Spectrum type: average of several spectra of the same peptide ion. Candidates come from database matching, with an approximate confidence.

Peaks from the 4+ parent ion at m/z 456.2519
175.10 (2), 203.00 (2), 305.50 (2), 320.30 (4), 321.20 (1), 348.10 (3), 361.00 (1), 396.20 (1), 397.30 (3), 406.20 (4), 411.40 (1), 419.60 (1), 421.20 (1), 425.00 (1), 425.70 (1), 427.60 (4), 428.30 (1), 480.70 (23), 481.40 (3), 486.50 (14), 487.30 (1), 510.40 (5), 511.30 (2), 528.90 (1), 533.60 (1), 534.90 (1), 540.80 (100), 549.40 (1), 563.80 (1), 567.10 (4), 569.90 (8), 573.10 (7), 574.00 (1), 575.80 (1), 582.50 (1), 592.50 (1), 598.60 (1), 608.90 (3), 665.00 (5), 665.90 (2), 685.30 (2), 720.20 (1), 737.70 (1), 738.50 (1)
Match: DSYQLHAAVVEVIIHK
Estimated confidence: 0.99
Other possibilities: nothing close
PTMs: none
Bonds covered: 7 of 15
Protein: Iron-sulfur cluster assembly protein SufB (sufB, P77522)
Position in protein: 260-275
Species: Escherichia coli
Matched peaks:
| m/z | ion |
|---|---|
| 175.10 | a2+ |
| 348.10 | b3-H2O+ |
| 397.30 | y3+ |
| 406.20 | y11+++ |
| 480.70 | y13-H2O+++ or y13-NH3+++ |
| 486.50 | y13+++ |
| 510.40 | y4+ |
| 511.30 | y4+ M+1 |
| 540.80 | y14+++ |
| 569.90 | y15+++ |
| 665.00 | y12++ |

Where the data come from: Sample source (organism): Escherichia coli. Fragmentation used: CID. Low-resolution MS/MS; allow 0.5 m/z on fragment masses.